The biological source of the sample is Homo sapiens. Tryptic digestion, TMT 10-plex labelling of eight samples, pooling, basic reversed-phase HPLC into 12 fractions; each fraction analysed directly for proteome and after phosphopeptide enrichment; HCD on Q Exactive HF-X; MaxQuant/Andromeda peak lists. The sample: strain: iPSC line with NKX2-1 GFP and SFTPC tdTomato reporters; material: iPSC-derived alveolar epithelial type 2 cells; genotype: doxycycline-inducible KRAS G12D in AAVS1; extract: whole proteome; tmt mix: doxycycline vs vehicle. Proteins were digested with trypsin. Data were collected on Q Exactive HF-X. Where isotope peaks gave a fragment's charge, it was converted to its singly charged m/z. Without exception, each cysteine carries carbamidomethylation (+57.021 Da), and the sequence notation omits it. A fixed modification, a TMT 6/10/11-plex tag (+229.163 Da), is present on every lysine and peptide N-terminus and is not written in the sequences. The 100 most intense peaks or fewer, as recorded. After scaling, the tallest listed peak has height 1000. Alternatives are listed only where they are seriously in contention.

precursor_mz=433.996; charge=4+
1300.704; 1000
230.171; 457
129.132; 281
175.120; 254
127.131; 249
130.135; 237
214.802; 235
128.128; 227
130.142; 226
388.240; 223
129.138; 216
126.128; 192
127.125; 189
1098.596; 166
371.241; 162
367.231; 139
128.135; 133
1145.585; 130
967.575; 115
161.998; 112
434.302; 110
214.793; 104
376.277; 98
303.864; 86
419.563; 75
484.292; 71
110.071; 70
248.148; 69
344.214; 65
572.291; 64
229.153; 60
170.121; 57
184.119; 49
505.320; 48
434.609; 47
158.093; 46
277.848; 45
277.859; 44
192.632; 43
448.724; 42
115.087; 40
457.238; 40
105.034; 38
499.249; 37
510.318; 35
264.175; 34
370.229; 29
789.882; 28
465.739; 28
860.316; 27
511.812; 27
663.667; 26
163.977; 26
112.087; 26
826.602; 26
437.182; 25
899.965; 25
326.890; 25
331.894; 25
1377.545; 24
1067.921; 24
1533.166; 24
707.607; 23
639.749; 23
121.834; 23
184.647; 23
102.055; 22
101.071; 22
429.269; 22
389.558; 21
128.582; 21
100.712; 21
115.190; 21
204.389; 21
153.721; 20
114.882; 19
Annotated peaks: 376.28 y1+ +K; 505.32 y2+ +E; 367.23 b1+ +H; 184.12 b1++; 248.15 b2++ +Q; 967.58 b4+ +KD; 484.29 b4++; 101.07 imm(Q); 102.06 imm(E); 110.07 imm(H); 230.17 intact tag; 126.13 reporter ion; 127.13 reporter ion; 127.13 reporter ion; 128.13 reporter ion; 128.14 reporter ion; 129.13 reporter ion; 129.14 reporter ion; 130.14 reporter ion; 130.14 reporter ion
ID: HQKDM[Oxidation]NEK, probability 0.90
Theoretical neutral mass: 1731.9546 Da
Explained intensity: 43%
Cleavages seen: 5 of 7
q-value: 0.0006
Organism: Homo sapiens